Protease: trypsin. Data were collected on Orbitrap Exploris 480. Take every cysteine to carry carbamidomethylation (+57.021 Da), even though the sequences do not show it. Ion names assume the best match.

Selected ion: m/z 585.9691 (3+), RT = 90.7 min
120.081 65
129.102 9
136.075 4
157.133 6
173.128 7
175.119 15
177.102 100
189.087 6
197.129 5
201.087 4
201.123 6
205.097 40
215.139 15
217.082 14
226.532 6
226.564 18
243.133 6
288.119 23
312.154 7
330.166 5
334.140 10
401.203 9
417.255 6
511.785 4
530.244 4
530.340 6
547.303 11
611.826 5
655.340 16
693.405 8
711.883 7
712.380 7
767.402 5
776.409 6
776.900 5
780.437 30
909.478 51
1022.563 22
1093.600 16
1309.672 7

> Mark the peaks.
175.119 = y1, 417.255 = y3, 530.340 = y4, 693.405 = y5, 780.437 = y6, 909.478 = y7, 1022.563 = y8, 511.785 = y8 2+, 1093.600 = y9, 547.303 = y9 2+, 611.826 = y10 2+, 1309.672 = y11, 655.340 = y11 2+, 711.883 = y12 2+, 776.409 = y13 2+, 205.097 = b2, 334.140 = b3, 767.402 = y13-H2O 2+, 177.102 = a2, 173.128 = int LS-CO, 189.087 = int SE-CO, 201.087 = int EA, 201.123 = int LS, 215.139 = int EL-CO, 217.082 = int SE, 243.133 = int EL, 288.119 = int SEA, 312.154 = int ELS-H2O, 330.166 = int ELS, 401.203 = int LSEA, 120.081 = imm. F, 136.075 = imm. Y, 712.380 = y12 2+ isotope

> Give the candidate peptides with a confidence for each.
{"GFELSEAIESYLNKR": "firm, 99%"}

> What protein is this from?
Ribosome-associated protein Y (PSrp-1) (Ferpe_0644, H9UB80), residues 9 to 23.

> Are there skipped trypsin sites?
The sequence shows 1: after K14.

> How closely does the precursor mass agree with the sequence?
The computed m/z is 585.9686; the error is therefore +0.9 ppm.

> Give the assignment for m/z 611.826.
That peak, m/z 611.826, is y10 2+: the last 10 residues (EAIESYLNKR), charge 2+.